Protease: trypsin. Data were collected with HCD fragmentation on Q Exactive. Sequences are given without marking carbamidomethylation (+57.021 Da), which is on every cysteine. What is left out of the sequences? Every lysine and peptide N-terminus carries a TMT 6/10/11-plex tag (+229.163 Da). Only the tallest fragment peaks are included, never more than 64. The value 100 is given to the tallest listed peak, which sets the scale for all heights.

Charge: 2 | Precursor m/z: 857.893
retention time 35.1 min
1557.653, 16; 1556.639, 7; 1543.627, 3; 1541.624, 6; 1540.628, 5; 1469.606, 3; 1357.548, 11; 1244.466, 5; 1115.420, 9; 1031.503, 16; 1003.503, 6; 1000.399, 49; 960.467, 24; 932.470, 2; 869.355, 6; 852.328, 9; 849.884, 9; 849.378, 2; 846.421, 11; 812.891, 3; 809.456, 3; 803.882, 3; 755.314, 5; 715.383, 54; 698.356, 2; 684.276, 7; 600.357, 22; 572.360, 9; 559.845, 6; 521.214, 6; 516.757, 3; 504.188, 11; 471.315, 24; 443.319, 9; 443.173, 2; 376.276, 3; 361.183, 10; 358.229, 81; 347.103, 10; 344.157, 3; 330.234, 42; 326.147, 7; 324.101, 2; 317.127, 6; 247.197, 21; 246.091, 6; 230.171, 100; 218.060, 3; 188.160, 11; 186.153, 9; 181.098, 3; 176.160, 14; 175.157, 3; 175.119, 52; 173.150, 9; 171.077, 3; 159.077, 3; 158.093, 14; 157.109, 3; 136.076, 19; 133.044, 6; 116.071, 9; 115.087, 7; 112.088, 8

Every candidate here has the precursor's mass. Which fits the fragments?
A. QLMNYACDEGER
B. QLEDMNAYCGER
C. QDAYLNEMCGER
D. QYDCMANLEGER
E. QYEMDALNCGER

Pick B, QLEDMNAYCGER. Count the b and y ions that match: 6 for A, 17 for B, 5 for C, 4 for D and 5 for E.

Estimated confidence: 0.99
Peak labels: 175.119: y(1) +R, 361.183: y(3) +GE, 521.214: y(4) +C, 684.276: y(5) +Y, 755.314: y(6) +A, 869.355: y(7) +N, 1000.399: y(8) +M, 1115.420: y(9) +D, 1244.466: y(10) +E, 1357.548: y(11) +L, 358.229: b(1) +Q, 471.315: b(2) +L, 600.357: b(3) +E, 715.383: b(4) +D, 846.421: b(5) +M, 960.467: b(6) +N, 1031.503: b(7) +A, 157.109: y(1)-H2O, 158.093: y(1)-NH3, 344.157: y(3)-NH3, 504.188: y(4)-NH3, 852.328: y(7)-NH3, 698.356: b(4)-NH3, 330.234: a(1), 443.319: a(2), 572.360: a(3), 932.470: a(6), 1003.503: a(7), 849.378: precursor-NH3^2, 218.060: internal CG, 246.091: internal MN, 317.127: internal MNA, 324.101: internal YC, 347.103: internal CGE, 112.088: R-NH3 immonium, 133.044: C(cam) immonium, 136.076: Y immonium, 230.171: whole tag